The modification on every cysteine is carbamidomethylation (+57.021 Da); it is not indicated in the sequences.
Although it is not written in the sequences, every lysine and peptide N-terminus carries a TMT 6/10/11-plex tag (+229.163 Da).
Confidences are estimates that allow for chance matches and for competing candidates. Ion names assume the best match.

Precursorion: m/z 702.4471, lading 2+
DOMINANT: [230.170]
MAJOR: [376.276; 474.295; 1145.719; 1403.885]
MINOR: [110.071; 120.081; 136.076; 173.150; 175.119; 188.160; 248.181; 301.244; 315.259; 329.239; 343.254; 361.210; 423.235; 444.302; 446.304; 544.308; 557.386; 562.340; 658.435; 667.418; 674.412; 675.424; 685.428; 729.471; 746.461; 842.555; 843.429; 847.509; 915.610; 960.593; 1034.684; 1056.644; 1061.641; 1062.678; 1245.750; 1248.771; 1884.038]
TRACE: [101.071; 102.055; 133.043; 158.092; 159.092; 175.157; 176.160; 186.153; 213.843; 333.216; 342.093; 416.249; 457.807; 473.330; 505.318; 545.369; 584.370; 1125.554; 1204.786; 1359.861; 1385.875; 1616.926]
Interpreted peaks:
y1 376.276
y2 505.318
y3 562.340
y4 675.424
y5 746.461
y6 847.509
y7 960.593
y8 1061.641
b1 343.254
b2 444.302
b3 557.386
b4 658.435
b5 729.471
b6 842.555
a1 315.259
prec 1403.885
Imm-E 102.055
whole tag 230.170
What it could be:
1. LTITALGEK: secure
Modifications: only the fixed ones
Formula: C58[13C]8H116N12[15N]2O18
Calculated mass: 1402.8801 Da
Error: -0.3 ppm
Intensity explained: 46%
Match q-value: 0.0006
Precursor neutral mass: 1402.880 Da
Residues the ladder does not order: none

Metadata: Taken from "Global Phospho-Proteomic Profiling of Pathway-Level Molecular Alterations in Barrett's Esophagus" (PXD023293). The biological material was derived from Homo sapiens. Peptides were produced with trypsin as the protease. Instrument | Q Exactive HF-X. Fragments with a clear isotope pattern were recalculated as singly charged ions.